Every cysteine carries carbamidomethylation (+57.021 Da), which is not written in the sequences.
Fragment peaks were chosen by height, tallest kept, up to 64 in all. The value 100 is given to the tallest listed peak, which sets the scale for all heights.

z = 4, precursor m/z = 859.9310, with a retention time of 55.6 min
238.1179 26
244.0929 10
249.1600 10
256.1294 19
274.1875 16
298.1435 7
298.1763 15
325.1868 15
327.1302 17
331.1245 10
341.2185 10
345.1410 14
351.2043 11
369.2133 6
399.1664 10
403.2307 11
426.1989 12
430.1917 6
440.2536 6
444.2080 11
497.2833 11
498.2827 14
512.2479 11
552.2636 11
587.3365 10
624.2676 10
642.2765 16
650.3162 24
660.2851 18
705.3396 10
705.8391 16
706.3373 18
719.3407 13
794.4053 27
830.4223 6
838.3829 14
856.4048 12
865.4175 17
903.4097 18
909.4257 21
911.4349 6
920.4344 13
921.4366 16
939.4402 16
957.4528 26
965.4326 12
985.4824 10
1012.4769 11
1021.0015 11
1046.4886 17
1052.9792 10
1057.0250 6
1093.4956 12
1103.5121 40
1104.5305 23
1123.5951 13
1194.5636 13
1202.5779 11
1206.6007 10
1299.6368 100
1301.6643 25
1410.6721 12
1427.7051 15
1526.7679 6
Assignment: QDTVSEPVTPASLAALQSDVQPVGHDYVEEVR (95%)
PTMs: none
Elemental formula: C148H234N40O54
Precursor error: +4.5 ppm
Backbone bonds with an ion: 18 of 31
Organism: Homo sapiens
Precursor neutral mass: 3435.695 Da
Order not shown by the fragments: Q1-D2, S5-E6, P7-V8, P10-A14, L16-D19, Y27-E29, V31-R32
Labelled peaks:
mz,ion
238.1179,int PAS-H2O
244.0929,b2
256.1294,int PAS
274.1875,y2
298.1763,int PVT
325.1868,int VQP
327.1302,b3-H2O
331.1245,int QSD
345.1410,b3
369.2133,int VTPA
403.2307,y3
426.1989,b4-H2O
430.1917,int QSDV
440.2536,int PASLA
444.2080,b4
552.2636,y9^2
642.2765,b6-H2O
650.3162,y11^2
660.2851,b6
705.3396,y12-H2O^2
705.8391,y12-NH3^2
706.3373,y12-NH3^2 M+1
794.4053,y6
856.4048,b8
909.4257,y7
920.4344,y16-NH3^2
939.4402,b9-H2O
957.4528,b9
985.4824,y17^2
1012.4769,y18-NH3^2
1021.0015,y18^2
1046.4886,y8
1103.5121,y9
1194.5636,b12-H2O
1202.5779,y10
1299.6368,y11
1410.6721,y12-NH3
1427.7051,y12
1526.7679,y13

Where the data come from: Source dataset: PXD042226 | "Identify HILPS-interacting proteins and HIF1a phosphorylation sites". Taxon: Homo sapiens. Recorded for this sample: material: in vitro kinase reaction (recombinant GST-HIF1a); treatment: kinase: PLK1 K82R (kinase-dead control). Digestion was done with trypsin. Instrument: Q Exactive; fragmentation: HCD.